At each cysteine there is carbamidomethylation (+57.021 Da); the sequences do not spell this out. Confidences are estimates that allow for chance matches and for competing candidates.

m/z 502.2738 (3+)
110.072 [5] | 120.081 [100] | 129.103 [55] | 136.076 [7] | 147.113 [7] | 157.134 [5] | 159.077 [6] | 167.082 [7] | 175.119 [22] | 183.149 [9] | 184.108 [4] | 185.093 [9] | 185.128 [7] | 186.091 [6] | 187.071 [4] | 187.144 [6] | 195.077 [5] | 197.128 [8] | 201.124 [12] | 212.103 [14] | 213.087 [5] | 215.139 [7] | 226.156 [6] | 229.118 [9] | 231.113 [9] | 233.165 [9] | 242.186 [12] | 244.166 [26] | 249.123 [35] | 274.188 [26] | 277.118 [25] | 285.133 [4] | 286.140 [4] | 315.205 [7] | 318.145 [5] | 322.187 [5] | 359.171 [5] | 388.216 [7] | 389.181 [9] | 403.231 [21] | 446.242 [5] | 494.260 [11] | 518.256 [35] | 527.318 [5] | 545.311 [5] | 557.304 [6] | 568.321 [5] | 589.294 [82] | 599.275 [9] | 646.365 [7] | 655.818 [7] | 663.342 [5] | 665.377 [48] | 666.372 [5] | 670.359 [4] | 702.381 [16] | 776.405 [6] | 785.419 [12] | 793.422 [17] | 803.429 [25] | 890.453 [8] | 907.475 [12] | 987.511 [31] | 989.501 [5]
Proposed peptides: {"FQ[Deamidated]LKPSTIADEVR": 0.98}
Chemical formula: C67H109N17O22 | Calculated mass: 1503.7933 Da | Precursor mass error: +4.2 ppm | Share of listed intensity explained: 61% | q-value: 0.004 | Observed mass: 1503.800 Da
Peak labels:
120.081	immonium F
157.134	int(IA-CO)
159.077	int(AD-CO)
167.082	int(PS-H2O)
175.119	y1
185.093	int(PS)
185.128	int(IA)
187.071	int(AD)
187.144	int(TI-CO)
197.128	int(TI-H2O)
201.124	int(EV-CO)
215.139	int(TI)
226.156	int(KP)
229.118	int(EV)
242.186	int(LK)
249.123	a2
274.188	y2
277.118	b2
286.140	int(PST)
403.231	y3
494.260	y9^2
518.256	y4
589.294	y5
670.359	y12-H2O^2
702.381	b6
785.419	b7-H2O
803.429	b7
890.453	y8
987.511	y9

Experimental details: The sample was digested using trypsin. Spectra were recorded on Q Exactive using HCD fragmentation.